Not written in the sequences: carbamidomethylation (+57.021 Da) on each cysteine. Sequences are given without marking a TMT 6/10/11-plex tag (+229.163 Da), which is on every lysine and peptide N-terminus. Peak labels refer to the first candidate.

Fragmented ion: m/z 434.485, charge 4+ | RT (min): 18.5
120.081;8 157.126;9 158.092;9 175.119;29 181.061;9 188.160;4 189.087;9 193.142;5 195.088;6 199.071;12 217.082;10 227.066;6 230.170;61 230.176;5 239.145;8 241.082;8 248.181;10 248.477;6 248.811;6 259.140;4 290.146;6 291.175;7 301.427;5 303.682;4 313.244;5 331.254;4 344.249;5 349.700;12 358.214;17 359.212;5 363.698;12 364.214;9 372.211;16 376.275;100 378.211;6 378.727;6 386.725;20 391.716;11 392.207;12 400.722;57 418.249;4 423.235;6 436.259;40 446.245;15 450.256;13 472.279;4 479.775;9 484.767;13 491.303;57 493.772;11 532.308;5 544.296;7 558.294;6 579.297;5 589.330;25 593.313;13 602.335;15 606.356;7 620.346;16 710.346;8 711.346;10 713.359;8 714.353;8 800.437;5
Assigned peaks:
| m/z | ion |
|---|---|
| 376.275 | y1 |
| 491.303 | y2 |
| 620.346 | y3 |
| 606.356 | b3 |
| 303.682 | b3++ |
| 372.211 | b4++ |
| 248.477 | b4+++ |
| 800.437 | b5 |
| 400.722 | b5++ |
| 450.256 | b6++ |
| 493.772 | b7++ |
| 558.294 | b8++ |
| 602.335 | y3-H2O |
| 532.308 | b2-NH3 |
| 589.330 | b3-NH3 |
| 363.698 | b4-NH3++ |
| 391.716 | b5-H2O++ |
| 392.207 | b5-NH3++ |
| 484.767 | b7-H2O++ |
| 189.087 | internal SE-CO |
| 195.088 | internal GH |
| 199.071 | internal SE-H2O |
| 217.082 | internal SE |
| 230.170 | intact tag |
Ranking:
  RYGHGVSEEDK - 99%
Modifications: only the fixed ones
Explained intensity: 57%
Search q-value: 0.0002
Protein match: Contactin-1 (Cntn1, P12960)
Residues: 27-37
Species: Mus musculus
Observed mass: 1733.911 Da
Residues whose order the peaks leave open: R1-G3

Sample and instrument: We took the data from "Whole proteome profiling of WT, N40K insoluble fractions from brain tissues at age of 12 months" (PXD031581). The sample material stems from Mus musculus. Hippocampus extracted with RIPA; insoluble pellet in 8 M urea/2% SDS, in-gel digestion, TMT labeling, basic pH RP-HPLC into 80 fractions, 2.5 h C18 nanoLC gradient, Q Exactive HF data-dependent MS/MS. The sample: run type: fraction series; material: hippocampus; time: 12 months of age; extract: RIPA-insoluble fraction (8 M urea, 2% SDS); tmt mix: wild type and N40K transgenic; fraction: 30. Peptides were generated by digestion with trypsin. Spectra from Q Exactive HF, fragmentation method HCD.